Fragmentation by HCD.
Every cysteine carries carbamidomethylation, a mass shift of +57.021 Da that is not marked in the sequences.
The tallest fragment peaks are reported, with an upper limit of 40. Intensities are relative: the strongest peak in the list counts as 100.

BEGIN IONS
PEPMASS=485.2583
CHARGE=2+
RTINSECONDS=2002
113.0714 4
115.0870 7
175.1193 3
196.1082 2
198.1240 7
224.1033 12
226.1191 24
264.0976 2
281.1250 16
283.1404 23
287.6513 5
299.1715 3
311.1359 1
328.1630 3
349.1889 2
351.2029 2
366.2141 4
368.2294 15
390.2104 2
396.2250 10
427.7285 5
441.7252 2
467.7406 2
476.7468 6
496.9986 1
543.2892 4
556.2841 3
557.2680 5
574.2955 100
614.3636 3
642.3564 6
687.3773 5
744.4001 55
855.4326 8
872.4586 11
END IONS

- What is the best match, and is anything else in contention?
  PQGIPSNTR
ID confidence: 99%

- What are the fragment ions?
  y1: 175.1193
a2: 198.1240
b2: 226.1191
b3: 283.1404
y5(2+): 287.6513
internal-QGI: 299.1715
a4: 368.2294
y3: 390.2104
b4: 396.2250
y8-H2O(2+): 427.7285
p-NH3(2+): 476.7468
y5-H2O: 556.2841
y5-NH3: 557.2680
y5: 574.2955
y6: 687.3773
y7: 744.4001
y8-NH3: 855.4326
y8: 872.4586

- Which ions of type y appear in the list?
  y1, y3, y5, y6, y7 and y8.

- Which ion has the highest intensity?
  You are looking at y5 at m/z 574.2955, which corresponds to the last 5 residues (PSNTR), charge 1+.

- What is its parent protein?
  Leucine-rich repeat-containing protein 4 (LRRC4, Q9HBW1), residues 70 to 78.

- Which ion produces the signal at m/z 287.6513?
  The ion at m/z 287.6513 is y5(2+), corresponding to the last 5 residues (PSNTR), charge 2+.